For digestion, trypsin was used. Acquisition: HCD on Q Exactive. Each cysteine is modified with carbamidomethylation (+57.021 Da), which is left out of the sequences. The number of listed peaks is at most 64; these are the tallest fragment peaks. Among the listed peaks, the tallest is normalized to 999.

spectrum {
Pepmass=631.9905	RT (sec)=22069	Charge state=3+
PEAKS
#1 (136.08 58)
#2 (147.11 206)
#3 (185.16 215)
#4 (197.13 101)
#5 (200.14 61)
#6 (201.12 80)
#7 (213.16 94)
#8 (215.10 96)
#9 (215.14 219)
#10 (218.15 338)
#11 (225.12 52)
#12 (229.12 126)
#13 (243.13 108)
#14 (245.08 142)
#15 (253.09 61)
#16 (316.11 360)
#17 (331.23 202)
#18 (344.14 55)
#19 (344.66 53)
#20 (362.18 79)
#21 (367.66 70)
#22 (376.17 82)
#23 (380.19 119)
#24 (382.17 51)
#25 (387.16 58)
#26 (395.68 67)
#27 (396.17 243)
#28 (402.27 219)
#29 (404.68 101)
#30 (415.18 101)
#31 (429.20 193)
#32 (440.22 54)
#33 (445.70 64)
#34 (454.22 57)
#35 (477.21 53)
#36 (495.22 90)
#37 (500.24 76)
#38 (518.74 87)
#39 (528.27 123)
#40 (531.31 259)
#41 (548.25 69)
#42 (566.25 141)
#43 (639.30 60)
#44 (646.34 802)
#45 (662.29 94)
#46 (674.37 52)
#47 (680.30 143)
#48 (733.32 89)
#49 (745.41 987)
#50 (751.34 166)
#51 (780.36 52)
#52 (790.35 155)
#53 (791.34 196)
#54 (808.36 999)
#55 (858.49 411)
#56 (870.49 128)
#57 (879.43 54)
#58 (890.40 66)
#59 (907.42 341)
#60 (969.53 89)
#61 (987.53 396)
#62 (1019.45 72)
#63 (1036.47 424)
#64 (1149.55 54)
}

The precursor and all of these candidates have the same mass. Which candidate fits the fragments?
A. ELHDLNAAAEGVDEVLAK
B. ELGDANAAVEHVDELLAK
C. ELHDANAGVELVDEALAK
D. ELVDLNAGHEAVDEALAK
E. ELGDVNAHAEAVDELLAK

Option C: ELHDANAGVELVDEALAK.

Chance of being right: 0.99
What each peak is: 808.36 -> b8+, 745.41 -> y7+, 646.34 -> y6+, 1036.47 -> b10+, 858.49 -> y8+, 987.53 -> y9+, 316.11 -> int. DEA, 907.42 -> b9+, 218.15 -> y2+, 531.31 -> y5+, 396.17 -> b8-NH3++, 215.14 -> a2+, 402.27 -> y4+, 185.16 -> int. LV-CO, 147.11 -> y1+, 331.23 -> y3+, 791.34 -> b8-NH3+, 429.20 -> int. DEAL, 751.34 -> b7+, 790.35 -> b8-H2O+, 680.30 -> b6+, 245.08 -> int. DE, 566.25 -> b5+, 229.12 -> int. VE, 380.19 -> b3+, 243.13 -> b2+, 404.68 -> b8++, 415.18 -> int. VDEA, 215.10 -> int. VD, 213.16 -> int. LV, 662.29 -> b6-H2O+, 495.22 -> b4+, 733.32 -> b7-H2O+, 969.53 -> y9-H2O+, 518.74 -> b10++, 376.17 -> b7++, 201.12 -> y2-NH3+, 362.18 -> b3-H2O+, 1019.45 -> b10-NH3+, 367.66 -> b7-NH3++, 548.25 -> b5-H2O+, 395.68 -> b8-H2O++, 890.40 -> b9-NH3+, 445.70 -> b9-NH3++, 253.09 -> int. HD, 200.14 -> y2-H2O+, 454.22 -> b9++, 344.14 -> int. VDE, 879.43 -> a9+, 1149.55 -> b11+, 477.21 -> b4-H2O+, 225.12 -> b2-H2O+, 780.36 -> a8+